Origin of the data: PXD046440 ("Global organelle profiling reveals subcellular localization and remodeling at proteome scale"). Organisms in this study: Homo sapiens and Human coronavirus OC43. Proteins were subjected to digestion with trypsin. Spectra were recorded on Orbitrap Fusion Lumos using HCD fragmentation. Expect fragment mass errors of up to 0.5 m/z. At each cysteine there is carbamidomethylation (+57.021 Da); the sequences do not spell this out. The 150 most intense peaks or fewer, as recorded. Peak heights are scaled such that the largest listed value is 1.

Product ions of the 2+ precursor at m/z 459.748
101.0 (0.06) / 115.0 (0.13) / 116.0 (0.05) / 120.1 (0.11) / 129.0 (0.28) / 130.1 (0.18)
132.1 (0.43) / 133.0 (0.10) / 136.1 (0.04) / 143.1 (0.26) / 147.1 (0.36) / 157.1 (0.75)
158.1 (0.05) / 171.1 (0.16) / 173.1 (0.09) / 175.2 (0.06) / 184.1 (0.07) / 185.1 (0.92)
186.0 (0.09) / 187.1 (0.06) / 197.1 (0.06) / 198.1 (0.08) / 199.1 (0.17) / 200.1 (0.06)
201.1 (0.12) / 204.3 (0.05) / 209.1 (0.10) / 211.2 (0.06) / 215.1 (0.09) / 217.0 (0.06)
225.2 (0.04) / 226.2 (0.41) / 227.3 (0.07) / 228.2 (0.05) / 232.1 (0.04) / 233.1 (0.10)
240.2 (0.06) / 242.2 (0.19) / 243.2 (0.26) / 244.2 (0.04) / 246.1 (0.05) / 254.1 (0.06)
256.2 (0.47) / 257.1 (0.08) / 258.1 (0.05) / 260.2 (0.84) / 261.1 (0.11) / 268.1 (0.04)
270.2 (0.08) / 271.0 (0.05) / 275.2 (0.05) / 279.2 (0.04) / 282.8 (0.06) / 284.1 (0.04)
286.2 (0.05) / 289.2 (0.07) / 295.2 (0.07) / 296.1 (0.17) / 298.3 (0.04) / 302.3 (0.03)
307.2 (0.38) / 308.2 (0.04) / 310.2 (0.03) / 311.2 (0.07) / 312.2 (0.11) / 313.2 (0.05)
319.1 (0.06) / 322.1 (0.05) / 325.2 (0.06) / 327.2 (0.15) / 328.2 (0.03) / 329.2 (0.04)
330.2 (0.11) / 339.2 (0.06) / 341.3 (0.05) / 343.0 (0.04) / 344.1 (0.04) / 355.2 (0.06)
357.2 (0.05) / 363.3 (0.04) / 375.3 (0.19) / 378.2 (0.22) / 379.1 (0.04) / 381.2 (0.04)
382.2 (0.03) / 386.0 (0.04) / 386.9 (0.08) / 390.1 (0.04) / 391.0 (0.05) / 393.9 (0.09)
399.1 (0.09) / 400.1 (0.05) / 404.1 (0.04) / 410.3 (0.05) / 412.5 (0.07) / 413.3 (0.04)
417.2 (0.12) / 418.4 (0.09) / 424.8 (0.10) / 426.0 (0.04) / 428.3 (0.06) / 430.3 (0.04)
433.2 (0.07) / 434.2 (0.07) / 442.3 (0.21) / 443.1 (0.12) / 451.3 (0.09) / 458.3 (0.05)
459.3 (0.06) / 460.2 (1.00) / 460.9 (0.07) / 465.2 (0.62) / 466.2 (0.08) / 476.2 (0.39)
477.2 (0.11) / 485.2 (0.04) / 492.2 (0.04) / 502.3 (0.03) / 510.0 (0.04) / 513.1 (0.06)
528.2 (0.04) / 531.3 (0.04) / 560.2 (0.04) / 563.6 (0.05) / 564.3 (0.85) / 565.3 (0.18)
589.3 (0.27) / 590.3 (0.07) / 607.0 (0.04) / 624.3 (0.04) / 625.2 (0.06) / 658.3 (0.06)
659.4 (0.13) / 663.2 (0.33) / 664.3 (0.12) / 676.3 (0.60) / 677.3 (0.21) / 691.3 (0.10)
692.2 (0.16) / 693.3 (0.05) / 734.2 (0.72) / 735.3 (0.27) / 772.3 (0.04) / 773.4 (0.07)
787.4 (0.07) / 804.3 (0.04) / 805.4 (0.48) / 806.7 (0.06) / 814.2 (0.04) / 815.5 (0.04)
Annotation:
129.0,y1-H2O
147.1,y1
215.1,a2
242.2,y2-H2O
243.2,b2
260.2,y2
295.2,y5++
312.2,b3-H2O
330.2,b3
375.3,y3
476.2,y4
477.2,y4 isotope
589.3,y5
590.3,y5 isotope
659.4,b6 or y6-NH3
676.3,y6
677.3,y6 isotope
772.3,b7
Top candidate: NQSITDLK (confident, 99%)
Formula: C38H67N11O15
Share of listed intensity explained: 21%
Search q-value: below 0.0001
Residues whose order the peaks leave open: N1-Q2